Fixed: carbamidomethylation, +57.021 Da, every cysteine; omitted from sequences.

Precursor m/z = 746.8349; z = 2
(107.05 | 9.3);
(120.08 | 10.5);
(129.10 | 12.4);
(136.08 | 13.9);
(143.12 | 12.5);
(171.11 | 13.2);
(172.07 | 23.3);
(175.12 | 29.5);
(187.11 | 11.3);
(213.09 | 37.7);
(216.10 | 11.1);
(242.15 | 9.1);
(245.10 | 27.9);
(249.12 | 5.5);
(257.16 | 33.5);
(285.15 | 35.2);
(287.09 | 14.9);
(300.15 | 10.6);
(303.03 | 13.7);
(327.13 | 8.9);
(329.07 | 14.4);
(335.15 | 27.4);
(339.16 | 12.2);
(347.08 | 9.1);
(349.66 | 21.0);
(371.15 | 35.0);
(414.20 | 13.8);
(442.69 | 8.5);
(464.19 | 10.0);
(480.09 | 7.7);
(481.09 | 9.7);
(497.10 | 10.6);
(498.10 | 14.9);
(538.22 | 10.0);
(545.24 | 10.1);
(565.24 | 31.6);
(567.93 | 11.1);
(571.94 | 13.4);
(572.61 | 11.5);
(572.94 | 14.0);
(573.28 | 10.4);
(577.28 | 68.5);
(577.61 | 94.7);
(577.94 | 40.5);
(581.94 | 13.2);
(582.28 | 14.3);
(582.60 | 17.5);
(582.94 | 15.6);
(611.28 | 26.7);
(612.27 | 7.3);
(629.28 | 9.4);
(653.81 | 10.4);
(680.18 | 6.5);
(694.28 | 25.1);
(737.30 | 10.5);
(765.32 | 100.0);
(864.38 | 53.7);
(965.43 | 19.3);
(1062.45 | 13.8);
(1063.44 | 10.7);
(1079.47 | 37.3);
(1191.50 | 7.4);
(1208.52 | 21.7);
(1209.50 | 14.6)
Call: (carb)-AGLENTVAETECR - very likely, 85%; alternatively other - long shot, 15%
Formula: C58H97N19O25S; Intensity explained: 44%; Backbone bonds with an ion: 11 of 12; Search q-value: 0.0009; Protein match: Keratin, type I cytoskeletal 13 (KRT13, P13646); Protein positions: 343-355; Protein's organism: Homo sapiens; Neutral mass: 1491.655 Da; Order taken from the database: A1-G2
Annotation:
  143.12 internal GL-28
  171.11 internal GL
  172.07 b2
  175.12 y1
  216.10 internal NT
  257.16 a3
  285.15 b3
  300.15 internal GLE
  335.15 y2
  414.20 b4
  464.19 y3
  565.24 y4
  611.28 b6-18
  629.28 b6
  694.28 y5
  765.32 y6
  864.38 y7
  965.43 y8
  1062.45 y9-17
  1079.47 y9
  1191.50 y10-17
  1208.52 y10

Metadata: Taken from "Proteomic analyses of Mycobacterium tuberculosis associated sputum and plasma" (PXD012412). Species in the dataset: Mycobacterium tuberculosis and Homo sapiens. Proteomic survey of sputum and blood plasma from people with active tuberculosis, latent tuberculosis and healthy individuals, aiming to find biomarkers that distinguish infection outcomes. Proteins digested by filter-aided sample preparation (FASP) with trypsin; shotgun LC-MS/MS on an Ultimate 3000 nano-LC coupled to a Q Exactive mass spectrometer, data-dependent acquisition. Sample details: extract: FASP tryptic digest. Enzyme: trypsin. Tandem mass spectra were obtained on Q Exactive by means of HCD fragmentation.